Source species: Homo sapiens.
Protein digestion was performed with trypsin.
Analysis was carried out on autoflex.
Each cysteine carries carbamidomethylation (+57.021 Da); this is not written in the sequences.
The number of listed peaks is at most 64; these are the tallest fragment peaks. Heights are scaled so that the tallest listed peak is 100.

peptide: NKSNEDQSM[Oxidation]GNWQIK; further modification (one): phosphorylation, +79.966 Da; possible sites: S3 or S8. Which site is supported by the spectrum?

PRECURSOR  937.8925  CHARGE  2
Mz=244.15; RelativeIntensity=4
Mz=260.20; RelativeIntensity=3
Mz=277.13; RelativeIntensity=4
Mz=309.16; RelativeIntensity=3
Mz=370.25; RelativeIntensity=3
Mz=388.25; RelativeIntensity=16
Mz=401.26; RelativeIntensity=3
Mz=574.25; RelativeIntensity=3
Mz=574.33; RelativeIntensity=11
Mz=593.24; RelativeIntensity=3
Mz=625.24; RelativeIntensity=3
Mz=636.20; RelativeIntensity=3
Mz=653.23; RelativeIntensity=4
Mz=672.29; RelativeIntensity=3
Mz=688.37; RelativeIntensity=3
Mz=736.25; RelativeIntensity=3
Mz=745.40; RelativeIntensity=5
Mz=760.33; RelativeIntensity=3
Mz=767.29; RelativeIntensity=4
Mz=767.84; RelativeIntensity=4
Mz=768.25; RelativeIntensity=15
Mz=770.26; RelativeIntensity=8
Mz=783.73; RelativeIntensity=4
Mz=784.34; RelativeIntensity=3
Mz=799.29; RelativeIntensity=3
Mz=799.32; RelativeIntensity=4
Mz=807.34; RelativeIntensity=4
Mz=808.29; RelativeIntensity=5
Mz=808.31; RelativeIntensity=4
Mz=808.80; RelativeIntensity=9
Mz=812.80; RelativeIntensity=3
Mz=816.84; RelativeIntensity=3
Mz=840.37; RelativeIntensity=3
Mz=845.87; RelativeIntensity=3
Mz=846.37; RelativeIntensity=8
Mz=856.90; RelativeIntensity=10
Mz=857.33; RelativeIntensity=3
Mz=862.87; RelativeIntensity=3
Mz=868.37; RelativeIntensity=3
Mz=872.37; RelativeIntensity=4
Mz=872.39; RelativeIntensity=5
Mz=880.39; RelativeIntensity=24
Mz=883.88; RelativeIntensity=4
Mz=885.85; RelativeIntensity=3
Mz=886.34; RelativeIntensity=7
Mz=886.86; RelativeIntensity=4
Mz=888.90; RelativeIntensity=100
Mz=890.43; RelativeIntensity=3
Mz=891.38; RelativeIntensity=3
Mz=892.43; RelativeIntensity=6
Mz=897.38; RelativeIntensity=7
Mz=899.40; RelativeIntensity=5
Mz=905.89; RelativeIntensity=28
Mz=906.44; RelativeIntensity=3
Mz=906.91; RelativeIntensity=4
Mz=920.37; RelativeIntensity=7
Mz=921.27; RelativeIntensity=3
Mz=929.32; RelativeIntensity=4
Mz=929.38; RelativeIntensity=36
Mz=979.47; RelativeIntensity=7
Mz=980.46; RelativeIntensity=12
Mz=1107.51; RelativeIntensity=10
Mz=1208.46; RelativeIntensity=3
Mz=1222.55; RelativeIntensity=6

NKS[Phospho]NEDQSM[Oxidation]GNWQIK, with S3 as the site. What is seen for b6 at 768.25, y8 at 979.47 and y9 at 1107.51 fits S3 and does not fit S8.

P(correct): 99%
What each peak is:
y2: 260.20
y3: 388.25
y4: 574.33
b5-NH3: 636.20
b5: 653.23
y5: 688.37
y6: 745.40
y13-H3PO4++: 767.84
b6: 768.25
b13-H2O++: 799.29
b13++: 808.29
y13-NH3++: 808.31
b13++ 13C: 808.80
p-H3PO4++: 888.90
y7: 892.43
p-CH4SO++: 905.89
p-NH3++: 929.38
y8: 979.47
y9: 1107.51
y10: 1222.55